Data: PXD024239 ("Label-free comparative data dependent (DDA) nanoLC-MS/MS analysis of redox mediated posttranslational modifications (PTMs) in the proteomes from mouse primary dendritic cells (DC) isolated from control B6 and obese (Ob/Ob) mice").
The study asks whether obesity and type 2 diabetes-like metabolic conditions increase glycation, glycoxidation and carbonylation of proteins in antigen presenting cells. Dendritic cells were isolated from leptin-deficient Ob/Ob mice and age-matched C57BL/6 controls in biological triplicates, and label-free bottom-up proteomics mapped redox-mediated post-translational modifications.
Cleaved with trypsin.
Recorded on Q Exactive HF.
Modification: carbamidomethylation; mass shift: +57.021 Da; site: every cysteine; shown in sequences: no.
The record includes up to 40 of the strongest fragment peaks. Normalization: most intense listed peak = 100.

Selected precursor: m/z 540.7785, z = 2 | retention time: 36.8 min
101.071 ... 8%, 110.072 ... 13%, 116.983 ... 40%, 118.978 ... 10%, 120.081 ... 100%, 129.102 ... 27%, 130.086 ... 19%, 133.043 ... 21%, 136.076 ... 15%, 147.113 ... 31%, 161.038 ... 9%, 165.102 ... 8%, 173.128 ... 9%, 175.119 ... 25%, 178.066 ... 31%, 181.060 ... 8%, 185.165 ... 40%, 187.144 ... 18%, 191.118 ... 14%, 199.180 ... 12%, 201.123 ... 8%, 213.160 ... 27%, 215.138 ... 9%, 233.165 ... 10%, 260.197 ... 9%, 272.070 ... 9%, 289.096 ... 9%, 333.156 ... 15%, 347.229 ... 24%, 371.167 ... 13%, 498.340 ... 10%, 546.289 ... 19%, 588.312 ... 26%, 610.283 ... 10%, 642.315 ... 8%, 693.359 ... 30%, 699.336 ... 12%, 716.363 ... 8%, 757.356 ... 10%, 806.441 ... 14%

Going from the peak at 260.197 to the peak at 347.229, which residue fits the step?
A residue mass of 87.032, that of serine (S), matches the observed gap of 87.032.

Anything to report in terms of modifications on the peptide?
No.

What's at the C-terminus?
Lysine [K].

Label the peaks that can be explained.
147.113,y1+ +K
260.197,y2+ +I
347.229,y3+ +S
289.096,b2+ +CQ
129.102,y1-H2O+
130.086,y1-NH3+
272.070,b2-NH3+
133.043,a1+
333.156,internal ANF
101.071,imm Q
120.081,imm F

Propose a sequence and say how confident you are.
#1 CQANFISIK | secure

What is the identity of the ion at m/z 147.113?
The peak at m/z 147.113 is y1+: the last residue (K), charge 1+.

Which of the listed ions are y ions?
y1, y2 and y3.

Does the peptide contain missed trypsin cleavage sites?
No missed cleavages.

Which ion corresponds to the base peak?
The signal at m/z 120.081 is annotated imm F: the immonium ion of phenylalanine.